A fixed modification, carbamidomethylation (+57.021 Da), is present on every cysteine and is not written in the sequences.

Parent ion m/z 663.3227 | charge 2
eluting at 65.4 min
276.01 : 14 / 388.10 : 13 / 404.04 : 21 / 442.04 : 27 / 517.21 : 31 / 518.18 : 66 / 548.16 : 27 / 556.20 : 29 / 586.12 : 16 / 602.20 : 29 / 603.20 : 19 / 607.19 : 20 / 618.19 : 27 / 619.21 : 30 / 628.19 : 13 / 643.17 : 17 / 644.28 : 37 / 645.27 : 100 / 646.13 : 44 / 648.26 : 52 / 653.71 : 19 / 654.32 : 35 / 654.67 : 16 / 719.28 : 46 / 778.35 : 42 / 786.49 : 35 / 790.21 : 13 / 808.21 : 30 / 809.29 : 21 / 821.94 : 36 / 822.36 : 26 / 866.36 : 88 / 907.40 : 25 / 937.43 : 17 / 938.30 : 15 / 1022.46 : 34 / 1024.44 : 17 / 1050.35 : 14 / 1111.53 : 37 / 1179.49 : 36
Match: DVSSAFAMEQIK
Reliability: 99%
Alternative assignments: nothing close
Modifications: none
Elemental formula: C57H92N14O20S
Calculated mass: 1324.6333 Da
Precursor error: -1.9 ppm
Matched intensity: 38%
Cleavages seen: 9 of 11
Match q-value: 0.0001
Observed mass: 1324.631 Da
Order not fixed by the main ion series: D1-V2, Q10-I11
Peak labels:
* 388.10 = y3
* 517.21 = y4
* 648.26 = y5
* 719.28 = y6
* 866.36 = y7
* 937.43 = y8
* 1024.44 = y9
* 1111.53 = y10
* 556.20 = y10^2
* 607.19 = b6
* 809.29 = b8
* 1179.49 = b11
* 442.04 = b5-H2O
* 654.32 = parent-H2O^2

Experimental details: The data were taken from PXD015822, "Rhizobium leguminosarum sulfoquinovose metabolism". The sample was taken from Rhizobium cf. leguminosarum. The sample: material: whole cell lysate; treatment: sulfoquinovose. The protein sample was treated with trypsin for digestion. Measured on LTQ Orbitrap Elite (CID). Low-resolution MS/MS; allow 0.5 m/z on fragment masses.